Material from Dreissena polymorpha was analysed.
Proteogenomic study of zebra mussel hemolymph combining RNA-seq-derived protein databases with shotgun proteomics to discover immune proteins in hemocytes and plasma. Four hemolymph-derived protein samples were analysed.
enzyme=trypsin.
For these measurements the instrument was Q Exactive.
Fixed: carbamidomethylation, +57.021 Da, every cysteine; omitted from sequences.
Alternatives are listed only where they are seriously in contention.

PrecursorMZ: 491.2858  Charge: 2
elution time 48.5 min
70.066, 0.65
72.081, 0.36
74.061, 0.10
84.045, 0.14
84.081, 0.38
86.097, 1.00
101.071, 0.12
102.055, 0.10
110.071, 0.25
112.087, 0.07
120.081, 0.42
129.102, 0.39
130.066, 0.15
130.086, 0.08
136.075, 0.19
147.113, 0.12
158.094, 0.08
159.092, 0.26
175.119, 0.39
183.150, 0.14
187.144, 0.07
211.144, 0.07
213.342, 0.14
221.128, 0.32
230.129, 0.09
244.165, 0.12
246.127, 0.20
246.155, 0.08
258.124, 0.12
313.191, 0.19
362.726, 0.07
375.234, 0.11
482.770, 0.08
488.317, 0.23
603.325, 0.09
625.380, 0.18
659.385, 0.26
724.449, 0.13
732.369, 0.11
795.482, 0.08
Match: WAVHILSR
Confidence: secure, 99%
Modified residues: none
Elemental formula: C46H72N14O10
Calculated monoisotopic mass: 980.5556 Da
Intensity explained: 45%
Protein match: Importin N-terminal domain-containing protein (DPMN_100118, A0A9D4LGQ8)
Location: 264-271
Precursor neutral mass: 980.557 Da
Stretches of unproven order: L6-S7
Peak annotations:
* 72.081 = imm. V
* 86.097 = imm. L/I
* 110.071 = imm. H
* 112.087 = imm. R-NH3
* 158.094 = y1-NH3
* 159.092 = imm. W
* 175.119 = y1
* 230.129 = a2
* 258.124 = b2
* 313.191 = y5²⁺
* 362.726 = y6²⁺
* 375.234 = y3
* 482.770 = parent-NH3²⁺
* 488.317 = y4
* 625.380 = y5
* 724.449 = y6
* 795.482 = y7